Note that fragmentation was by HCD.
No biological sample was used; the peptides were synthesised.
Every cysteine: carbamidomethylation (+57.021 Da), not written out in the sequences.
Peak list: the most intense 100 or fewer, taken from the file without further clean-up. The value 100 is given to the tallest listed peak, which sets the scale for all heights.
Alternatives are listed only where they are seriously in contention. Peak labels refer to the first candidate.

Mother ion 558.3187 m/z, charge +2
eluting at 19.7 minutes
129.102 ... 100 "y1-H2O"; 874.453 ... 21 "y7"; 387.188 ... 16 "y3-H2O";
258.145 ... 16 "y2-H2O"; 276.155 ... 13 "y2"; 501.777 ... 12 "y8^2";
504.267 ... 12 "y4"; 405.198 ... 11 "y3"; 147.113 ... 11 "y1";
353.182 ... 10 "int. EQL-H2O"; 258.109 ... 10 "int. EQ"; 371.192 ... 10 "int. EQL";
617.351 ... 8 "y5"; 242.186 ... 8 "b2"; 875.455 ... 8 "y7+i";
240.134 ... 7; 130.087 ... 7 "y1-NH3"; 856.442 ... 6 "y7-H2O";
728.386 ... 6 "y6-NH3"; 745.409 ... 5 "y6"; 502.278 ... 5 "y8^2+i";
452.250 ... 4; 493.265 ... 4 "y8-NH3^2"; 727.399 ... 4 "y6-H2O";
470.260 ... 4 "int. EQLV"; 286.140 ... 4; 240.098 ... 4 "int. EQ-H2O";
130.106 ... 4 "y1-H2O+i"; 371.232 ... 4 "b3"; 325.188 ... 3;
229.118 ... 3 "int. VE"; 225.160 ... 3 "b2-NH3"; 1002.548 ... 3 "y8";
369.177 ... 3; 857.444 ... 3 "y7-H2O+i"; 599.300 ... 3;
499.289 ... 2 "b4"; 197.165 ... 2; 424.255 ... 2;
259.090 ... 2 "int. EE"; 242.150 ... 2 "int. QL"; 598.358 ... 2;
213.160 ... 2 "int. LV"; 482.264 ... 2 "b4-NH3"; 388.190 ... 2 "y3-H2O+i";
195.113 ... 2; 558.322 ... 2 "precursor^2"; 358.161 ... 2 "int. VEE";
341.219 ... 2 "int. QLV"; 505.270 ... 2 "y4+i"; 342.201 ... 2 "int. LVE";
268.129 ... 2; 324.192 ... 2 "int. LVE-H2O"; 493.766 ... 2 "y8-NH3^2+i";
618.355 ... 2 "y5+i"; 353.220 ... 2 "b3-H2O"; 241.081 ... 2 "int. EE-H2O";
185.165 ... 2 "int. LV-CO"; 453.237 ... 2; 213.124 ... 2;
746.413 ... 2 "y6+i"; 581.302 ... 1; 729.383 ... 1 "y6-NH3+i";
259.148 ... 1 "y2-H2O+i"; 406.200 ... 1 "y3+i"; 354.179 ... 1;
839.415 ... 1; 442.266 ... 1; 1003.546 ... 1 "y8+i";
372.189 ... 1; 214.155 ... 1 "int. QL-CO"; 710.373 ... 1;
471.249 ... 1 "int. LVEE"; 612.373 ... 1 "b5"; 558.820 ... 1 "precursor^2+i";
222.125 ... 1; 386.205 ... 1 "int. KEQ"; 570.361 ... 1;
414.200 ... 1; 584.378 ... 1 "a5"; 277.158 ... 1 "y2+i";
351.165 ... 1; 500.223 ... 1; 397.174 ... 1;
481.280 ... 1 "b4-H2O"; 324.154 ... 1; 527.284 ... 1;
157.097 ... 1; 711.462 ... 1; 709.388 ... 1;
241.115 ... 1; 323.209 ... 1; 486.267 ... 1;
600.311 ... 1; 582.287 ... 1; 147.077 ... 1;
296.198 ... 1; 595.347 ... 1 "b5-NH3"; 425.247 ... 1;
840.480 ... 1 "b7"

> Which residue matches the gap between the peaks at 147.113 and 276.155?
The two peaks differ by 129.042; this matches glutamate (E), residue mass 129.043.

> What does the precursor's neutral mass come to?
Evaluating 2 × (m/z − 1.00728) gives 1114.623 Da.

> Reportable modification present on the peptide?
No, there is none to report.

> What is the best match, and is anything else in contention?
LKEQLVEEK
ID confidence: confident, 99%

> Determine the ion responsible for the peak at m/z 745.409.
m/z 745.409, ion y6, the last 6 residues (QLVEEK), charge 1+.

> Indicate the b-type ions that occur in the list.
b2, b3, b4, b5 and b7.

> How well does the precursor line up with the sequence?
Referenced to the computed m/z of 558.3190, the error is -0.5 ppm.